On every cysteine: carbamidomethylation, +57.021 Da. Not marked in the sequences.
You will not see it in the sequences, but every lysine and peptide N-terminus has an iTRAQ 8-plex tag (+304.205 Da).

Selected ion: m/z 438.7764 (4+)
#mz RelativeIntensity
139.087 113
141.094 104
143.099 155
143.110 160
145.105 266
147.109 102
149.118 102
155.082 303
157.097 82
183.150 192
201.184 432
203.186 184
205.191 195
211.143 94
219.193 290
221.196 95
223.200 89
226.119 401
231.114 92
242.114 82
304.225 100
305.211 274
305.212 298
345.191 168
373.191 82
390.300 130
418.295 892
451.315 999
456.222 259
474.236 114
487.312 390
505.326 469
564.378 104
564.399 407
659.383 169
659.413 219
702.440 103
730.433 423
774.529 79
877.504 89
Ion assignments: {"451.32": "y1 +K", "564.40": "y2 +L", "774.53": "y4 +PL", "418.30": "b1 +I", "505.33": "b2 +S", "730.43": "b5 +PGA", "877.50": "b6 +F", "659.38": "y10-NH3^2", "487.31": "b2-H2O", "390.30": "a1", "702.44": "a5", "155.08": "internal PG", "183.15": "internal PL-CO", "211.14": "internal PL", "226.12": "internal PGA", "242.11": "internal SPG", "305.21": "whole tag"}
Possible sequences:
- ISPGAFTPLLK | 99%
Formula: C69[13C]14H138N18[15N]2O20; Precursor mass error: -2.4 ppm; Intensity explained: 59%; Taxon: Felis catus

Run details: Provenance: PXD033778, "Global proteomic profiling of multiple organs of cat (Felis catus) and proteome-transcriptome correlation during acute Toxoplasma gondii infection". The origin of the sample is Felis catus. The sample: time: 7 days post-infection. Protease used: trypsin. Run on TripleTOF 5600.